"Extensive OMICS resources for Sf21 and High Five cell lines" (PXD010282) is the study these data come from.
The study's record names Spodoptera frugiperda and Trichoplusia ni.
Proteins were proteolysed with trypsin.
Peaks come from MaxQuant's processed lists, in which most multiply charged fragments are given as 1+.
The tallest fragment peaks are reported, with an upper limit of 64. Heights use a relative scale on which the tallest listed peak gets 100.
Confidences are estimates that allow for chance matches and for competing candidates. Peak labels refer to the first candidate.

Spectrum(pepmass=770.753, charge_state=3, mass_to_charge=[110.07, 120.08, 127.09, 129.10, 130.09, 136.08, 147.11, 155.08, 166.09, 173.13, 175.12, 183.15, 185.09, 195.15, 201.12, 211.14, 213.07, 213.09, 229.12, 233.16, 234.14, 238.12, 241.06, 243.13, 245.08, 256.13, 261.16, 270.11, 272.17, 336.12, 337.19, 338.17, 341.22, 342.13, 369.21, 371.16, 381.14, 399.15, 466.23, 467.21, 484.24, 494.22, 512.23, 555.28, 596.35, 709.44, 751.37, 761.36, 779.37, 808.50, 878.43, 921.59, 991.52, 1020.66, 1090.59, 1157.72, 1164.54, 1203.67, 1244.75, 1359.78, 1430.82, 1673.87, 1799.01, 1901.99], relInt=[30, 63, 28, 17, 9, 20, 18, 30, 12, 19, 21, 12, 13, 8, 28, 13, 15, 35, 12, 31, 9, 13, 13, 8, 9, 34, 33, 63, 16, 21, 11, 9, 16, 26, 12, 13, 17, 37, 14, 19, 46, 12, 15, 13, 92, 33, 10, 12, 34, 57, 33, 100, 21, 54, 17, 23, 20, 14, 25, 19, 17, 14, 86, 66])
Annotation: y1 at 175.12, y2 at 272.17, y6 at 596.35, y7 at 709.44, y8 at 808.50, y9 at 921.59, y10 at 1020.66, y11 at 1157.72, y12 at 1244.75, y13 at 1359.78, y14 at 1430.82, y18 at 1799.01, b2 at 155.08, b3 at 270.11, b4 at 399.15, b5 at 512.23, b4-H2O at 381.14, b5-H2O at 494.22, a2 at 127.09, a4 at 371.16, a5 at 484.24, int LP-CO at 183.15, int PS at 185.09, int LP at 211.14, int PD at 213.09, int PSA-H2O at 238.12, int EL at 243.13, int DE at 245.08, int PSA at 256.13, int PDE at 342.13, int LPSA at 369.21, int PSAIAD at 555.28, imm. H at 110.07
Peptide candidates:
* GPDELPSAIADSHVIVIPAGVPR (prob. 0.99)
PTMs: none
Chemical formula: C103H168N28O32
Share of listed intensity explained: 62%
Bonds covered: 15 of 22
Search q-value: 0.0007
Precursor neutral mass: 2309.237 Da
Residues the ladder does not order: G1-P2, P6-I9, P18-V21